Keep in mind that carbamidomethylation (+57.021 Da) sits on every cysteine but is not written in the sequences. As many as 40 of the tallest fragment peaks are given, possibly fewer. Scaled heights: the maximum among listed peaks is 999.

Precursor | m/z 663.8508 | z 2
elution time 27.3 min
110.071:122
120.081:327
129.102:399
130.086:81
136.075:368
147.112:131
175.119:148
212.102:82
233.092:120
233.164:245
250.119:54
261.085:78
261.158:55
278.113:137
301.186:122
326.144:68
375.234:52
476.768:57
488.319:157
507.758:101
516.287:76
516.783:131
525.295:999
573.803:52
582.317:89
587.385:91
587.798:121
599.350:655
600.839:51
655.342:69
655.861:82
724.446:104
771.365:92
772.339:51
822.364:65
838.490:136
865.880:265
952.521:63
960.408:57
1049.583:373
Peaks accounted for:
* 175.119 = y(1) +R
* 375.234 = y(3) +TV
* 488.319 = y(4) +L
* 587.385 = y(5) +V
* 724.446 = y(6) +H
* 838.490 = y(7) +N
* 476.768 = y(8)++ +N
* 1049.583 = y(9) +P
* 525.295 = y(9)++
* 582.317 = y(10)++ +N
* 278.113 = b(2) +YN
* 516.287 = y(9)-H2O++
* 516.783 = y(9)-NH3++
* 573.803 = y(10)-NH3++
* 261.085 = b(2)-NH3
* 250.119 = a(2)
* 655.342 = precursor-NH3++
* 212.102 = internal-NP
* 326.144 = internal-NPN
* 110.071 = imm(H)
* 136.075 = imm(Y)
Peptide candidates:
1. YNPNNHVLTVR	99%
PTMs: none | Elemental formula: C58H91N19O17 | Calculated monoisotopic mass: 1325.6840 Da | Error: +2.3 ppm | Intensity explained: 53% | Cleavages seen: 9 of 10 | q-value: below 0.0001 | Order not shown by the fragments: T9-V10

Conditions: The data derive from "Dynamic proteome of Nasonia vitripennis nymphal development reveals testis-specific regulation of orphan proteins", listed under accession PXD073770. organism=Nasonia vitripennis. Digestion was done with trypsin. Spectra from Q Exactive HF.